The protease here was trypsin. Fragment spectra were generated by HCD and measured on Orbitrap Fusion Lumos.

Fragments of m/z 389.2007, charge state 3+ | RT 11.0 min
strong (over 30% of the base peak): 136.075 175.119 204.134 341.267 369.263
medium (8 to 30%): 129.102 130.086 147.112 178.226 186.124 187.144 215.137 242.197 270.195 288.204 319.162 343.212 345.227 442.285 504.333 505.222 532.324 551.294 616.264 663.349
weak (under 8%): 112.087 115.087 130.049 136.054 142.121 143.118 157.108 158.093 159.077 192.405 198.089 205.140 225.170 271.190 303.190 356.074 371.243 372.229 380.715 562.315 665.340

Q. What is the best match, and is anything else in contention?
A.
#1 RLVYEDADGK: very strong, 99%

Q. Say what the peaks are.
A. 136.075 imm(Y), 369.263 b3, 204.134 y2, 341.267 a3, 504.333 a4, 532.324 b4, 270.195 b2, 129.102 y1-H2O, 147.112 y1, 319.162 y3, 505.222 y5, 616.264 y6-H2O, 186.124 y2-H2O, 242.197 a2, 130.086 y1-NH3, 112.087 imm(R-NH3)